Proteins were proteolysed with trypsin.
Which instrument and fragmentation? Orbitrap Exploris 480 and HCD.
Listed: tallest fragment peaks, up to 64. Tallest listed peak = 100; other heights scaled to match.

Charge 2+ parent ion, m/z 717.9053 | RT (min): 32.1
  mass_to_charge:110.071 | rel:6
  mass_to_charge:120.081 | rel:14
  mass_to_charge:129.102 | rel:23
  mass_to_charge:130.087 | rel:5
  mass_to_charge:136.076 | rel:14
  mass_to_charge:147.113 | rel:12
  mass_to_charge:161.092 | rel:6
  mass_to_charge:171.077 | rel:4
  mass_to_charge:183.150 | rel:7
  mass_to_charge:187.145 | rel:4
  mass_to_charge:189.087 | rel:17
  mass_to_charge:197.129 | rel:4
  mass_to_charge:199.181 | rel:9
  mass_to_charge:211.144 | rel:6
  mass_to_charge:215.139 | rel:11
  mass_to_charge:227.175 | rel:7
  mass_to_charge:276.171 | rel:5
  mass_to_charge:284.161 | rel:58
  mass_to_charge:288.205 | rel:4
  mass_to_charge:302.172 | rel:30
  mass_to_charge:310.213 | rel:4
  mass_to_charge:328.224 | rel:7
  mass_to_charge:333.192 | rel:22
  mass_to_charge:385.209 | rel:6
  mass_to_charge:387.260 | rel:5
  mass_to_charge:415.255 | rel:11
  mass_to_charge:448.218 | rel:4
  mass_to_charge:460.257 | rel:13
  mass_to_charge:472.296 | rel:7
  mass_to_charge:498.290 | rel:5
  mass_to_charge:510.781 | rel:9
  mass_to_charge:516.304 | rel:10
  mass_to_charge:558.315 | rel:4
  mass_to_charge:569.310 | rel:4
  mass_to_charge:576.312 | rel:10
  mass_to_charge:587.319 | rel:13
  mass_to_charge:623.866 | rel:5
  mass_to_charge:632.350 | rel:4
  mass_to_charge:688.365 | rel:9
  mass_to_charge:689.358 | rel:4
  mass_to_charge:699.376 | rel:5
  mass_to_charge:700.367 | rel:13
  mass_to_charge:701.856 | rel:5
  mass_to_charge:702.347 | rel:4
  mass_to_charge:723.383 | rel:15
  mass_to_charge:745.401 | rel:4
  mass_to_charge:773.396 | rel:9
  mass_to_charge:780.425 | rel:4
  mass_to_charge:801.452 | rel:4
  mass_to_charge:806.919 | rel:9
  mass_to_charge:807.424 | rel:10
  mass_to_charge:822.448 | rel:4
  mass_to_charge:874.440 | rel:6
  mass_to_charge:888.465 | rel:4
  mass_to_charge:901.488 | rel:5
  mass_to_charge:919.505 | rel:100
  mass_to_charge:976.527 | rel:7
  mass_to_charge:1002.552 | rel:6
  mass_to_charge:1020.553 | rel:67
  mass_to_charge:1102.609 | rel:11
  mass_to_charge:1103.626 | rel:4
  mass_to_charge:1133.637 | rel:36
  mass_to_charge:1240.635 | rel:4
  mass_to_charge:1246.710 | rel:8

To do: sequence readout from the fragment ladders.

The precursor ion at m/z 717.9053 carries charge 2+, so its neutral mass is 1433.796 Da.

y ions: C-terminus first, starting mass water plus a proton (19.018):
y1 147.113: +128.095 = K
y2 333.192: +186.079 = W
y3 448.218: +115.026 = D
y4 576.312: +128.094 = K
y5 723.383: +147.071 = F
y6 822.448: +99.065 = V
y7 919.505: +97.057 = P
y8 1020.553: +101.048 = T
y9 1133.637: +113.084 = L/I
y10 1246.710: +113.073 = L/I
From the end of the y ladder to the whole peptide (MH+): 188.09 = a gap, perhaps S + T

b series read N-terminus first; origin at a proton (1.007):
b2 189.087: +188.080 = a gap, perhaps G + M, or S + T
b3 302.172: +113.085 = L/I
b4 415.255: +113.083 = L/I
b5 516.304: +101.049 = T
b(n) 1102.609: +586.305 = a gap, not read here
Last b ion to whole peptide (MH+, less water): 314.18 = a gap, perhaps K + W

These steps get as far as [188.080 Da]LLTPVFKDWK, leaving the gaps open. Mass does not tell L from I, so L stands for either.

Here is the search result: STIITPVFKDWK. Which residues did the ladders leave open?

188.080 = ST (calculated 188.080)
Calculated mass 1433.792 Da; observed 1433.796 Da.

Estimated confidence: very high
Fragment ions: y1 at 147.113, y2 at 333.192, y3 at 448.218, y4 at 576.312, y5 at 723.383, y6 at 822.448, y7 at 919.505, y7++ at 460.257, y8 at 1020.553, y8++ at 510.781, y9 at 1133.637, y10 at 1246.710, y10++ at 623.866, b2 at 189.087, b3 at 302.172, b4 at 415.255, b5 at 516.304, b10 at 1102.609, y1-H2O at 129.102, y1-NH3 at 130.087, y7-H2O at 901.488, y8-H2O at 1002.552, y9-H2O++ at 558.315, b2-H2O at 171.077, b3-H2O at 284.161, b5-H2O at 498.290, a2 at 161.092, a4 at 387.260, internal TI-CO at 187.145, internal PV at 197.129, internal II-CO at 199.181, internal TI at 215.139, internal II at 227.175, internal FK at 276.171, internal TII-H2O at 310.213, internal TII at 328.224, internal PVFK at 472.296, internal PVFKD at 587.319, internal PVFKDW at 773.396, immonium F at 120.081